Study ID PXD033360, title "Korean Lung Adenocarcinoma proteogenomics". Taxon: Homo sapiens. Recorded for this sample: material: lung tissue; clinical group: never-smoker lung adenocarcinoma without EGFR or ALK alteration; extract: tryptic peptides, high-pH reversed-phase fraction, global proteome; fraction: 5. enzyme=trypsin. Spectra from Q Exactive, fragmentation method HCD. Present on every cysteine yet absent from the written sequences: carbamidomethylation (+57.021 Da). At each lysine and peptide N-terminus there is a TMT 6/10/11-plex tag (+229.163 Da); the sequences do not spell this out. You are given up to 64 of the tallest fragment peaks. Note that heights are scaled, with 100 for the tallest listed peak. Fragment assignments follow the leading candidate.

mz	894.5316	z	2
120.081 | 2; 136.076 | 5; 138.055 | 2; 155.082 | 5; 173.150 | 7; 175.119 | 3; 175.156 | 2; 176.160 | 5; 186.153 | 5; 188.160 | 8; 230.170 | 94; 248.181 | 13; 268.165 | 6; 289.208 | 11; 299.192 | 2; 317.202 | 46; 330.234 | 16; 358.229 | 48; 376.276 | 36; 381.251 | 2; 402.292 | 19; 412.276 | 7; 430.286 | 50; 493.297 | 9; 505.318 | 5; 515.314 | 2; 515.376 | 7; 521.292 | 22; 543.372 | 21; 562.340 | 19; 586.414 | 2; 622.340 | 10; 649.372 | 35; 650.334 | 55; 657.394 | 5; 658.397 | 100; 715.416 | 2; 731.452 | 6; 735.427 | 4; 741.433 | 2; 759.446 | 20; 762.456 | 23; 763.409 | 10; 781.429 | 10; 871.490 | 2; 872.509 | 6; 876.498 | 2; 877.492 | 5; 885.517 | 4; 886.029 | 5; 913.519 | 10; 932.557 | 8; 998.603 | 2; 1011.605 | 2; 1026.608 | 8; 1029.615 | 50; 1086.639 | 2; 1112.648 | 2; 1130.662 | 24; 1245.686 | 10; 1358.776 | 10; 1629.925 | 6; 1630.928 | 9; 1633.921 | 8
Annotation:
376.276,y1
505.318,y2
562.340,y3
649.372,y4
762.456,y5
932.557,y7
1029.615,y8
515.314,y8 2+
1130.662,y9
1245.686,y10
1358.776,y11
317.202,b1
430.286,b2
543.372,b3
658.397,b4
759.446,b5
913.519,b7
1026.608,b8
1011.605,y8-H2O
1112.648,y9-H2O
412.276,b2-H2O
741.433,b5-H2O
289.208,a1
402.292,a2
515.376,a3
731.452,a5
998.603,a8
885.517,parent-H2O 2+
155.082,internal PG
268.165,internal PGI
381.251,internal PGIL
230.170,intact tag
First choice: SIIDTPGILSGEK
Certainty: almost certain
Close rivals: nothing close
Modifications: only the fixed ones | Theoretical neutral mass: 1787.0446 Da | Mass error: +2.3 ppm | Explained intensity: 69% | Species: Homo sapiens